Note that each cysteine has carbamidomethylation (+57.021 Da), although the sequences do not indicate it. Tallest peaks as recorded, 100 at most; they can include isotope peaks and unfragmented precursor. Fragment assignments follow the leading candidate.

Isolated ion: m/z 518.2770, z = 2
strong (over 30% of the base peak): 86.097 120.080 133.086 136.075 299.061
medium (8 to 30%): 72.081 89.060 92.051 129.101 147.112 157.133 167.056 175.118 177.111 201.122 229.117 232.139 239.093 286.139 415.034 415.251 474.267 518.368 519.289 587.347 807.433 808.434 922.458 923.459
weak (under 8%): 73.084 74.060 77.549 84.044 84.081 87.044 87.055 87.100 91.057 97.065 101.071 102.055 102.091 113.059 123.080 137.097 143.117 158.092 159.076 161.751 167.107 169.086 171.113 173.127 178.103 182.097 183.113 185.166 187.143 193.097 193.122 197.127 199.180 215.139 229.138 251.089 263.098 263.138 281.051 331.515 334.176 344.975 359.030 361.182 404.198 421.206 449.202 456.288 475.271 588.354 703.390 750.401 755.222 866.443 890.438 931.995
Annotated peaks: y1 175.118; y2 232.139; y3 361.182; y4 474.267; y5 587.347; y6 750.401; y7 807.433; y8 922.458; b2 229.117; b3 286.139; b4 449.202; y1-NH3 158.092; a2 201.122; a4 421.206; int(GYI) 334.176; immonium E-H2O 84.044; immonium L/I 86.097; immonium E 102.055; immonium Y 136.075; immonium L/I iso1 87.100; y4 iso1 475.271; y5 iso1 588.354; y7 iso1 808.434; y8 iso1 923.459
Ranked matches: {"LDGYILEGR": "99%"}
Modified residues: none; Elemental formula: C46H74N12O15; Monoisotopic mass: 1034.5397 Da; Bond coverage: 8 of 8; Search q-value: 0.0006; Observed mass: 1034.539 Da; Stretches of unproven order: none

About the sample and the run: Sample details: organism: bacterioplankton community (unclassified bacteria); material: seawater, 0.2-3 µm filter fraction (free-living bacteria); setting: coastal North Sea, 1 m depth, spring phytoplankton bloom; time: sampling day 7; time of day: 9 pm (late); fraction: gel slice 20. The proteins were cleaved with trypsin. Instrument: Q Exactive, HCD.